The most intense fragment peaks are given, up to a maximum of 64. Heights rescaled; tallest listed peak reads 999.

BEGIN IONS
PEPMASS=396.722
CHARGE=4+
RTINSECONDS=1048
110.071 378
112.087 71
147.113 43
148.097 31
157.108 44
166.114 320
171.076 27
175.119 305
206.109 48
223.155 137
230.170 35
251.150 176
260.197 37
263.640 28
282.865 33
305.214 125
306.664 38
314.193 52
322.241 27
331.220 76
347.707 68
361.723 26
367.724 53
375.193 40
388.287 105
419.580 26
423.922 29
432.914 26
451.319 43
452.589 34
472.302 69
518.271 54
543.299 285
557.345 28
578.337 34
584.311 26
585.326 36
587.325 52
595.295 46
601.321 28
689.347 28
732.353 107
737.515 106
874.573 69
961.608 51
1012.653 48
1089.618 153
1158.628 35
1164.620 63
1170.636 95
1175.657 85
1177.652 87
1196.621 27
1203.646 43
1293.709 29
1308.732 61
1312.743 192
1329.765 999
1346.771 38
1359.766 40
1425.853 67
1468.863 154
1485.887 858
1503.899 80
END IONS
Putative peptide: (tmtpro)-K(tmtpro)HS(ph)PDRR - firm
Elemental formula: C52[13C]14H113N18[15N]4O20P
Calculated monoisotopic mass: 1582.8590 Da
Intensity explained: 31%
Cleavages seen: 5 of 6
Measured neutral mass: 1582.859 Da
Order not shown by the fragments: P4-D5
Interpreted peaks:
* 110.07 = imm H
* 112.09 = imm R-NH3
* 157.11 = y(1)-H2O
* 166.11 = y(2)^2
* 175.12 = y(1)
* 263.64 = y(4)-NH3^2
* 305.21 = cleaved tag
* 306.66 = y(5)-H3PO4^2
* 314.19 = y(2)-NH3
* 331.22 = y(2)
* 375.19 = y(6)-H3PO4^2
* 472.30 = b(3)-H3PO4^2
* 543.30 = y(4)
* 578.34 = b(5)-H3PO4^2
* 737.52 = b(1)
* 874.57 = b(2)

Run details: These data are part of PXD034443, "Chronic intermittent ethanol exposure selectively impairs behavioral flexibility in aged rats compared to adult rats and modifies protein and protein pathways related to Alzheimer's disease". Sample origin: Rattus norvegicus. Conditions of this sample: material: hippocampus; time: young adult (8 weeks old at start); extract: phosphopeptide enrichment; tmt mix: ethanol gavage and water gavage rats; fraction: 3. The proteins were cleaved with trypsin. The spectra were recorded on Q Exactive HF.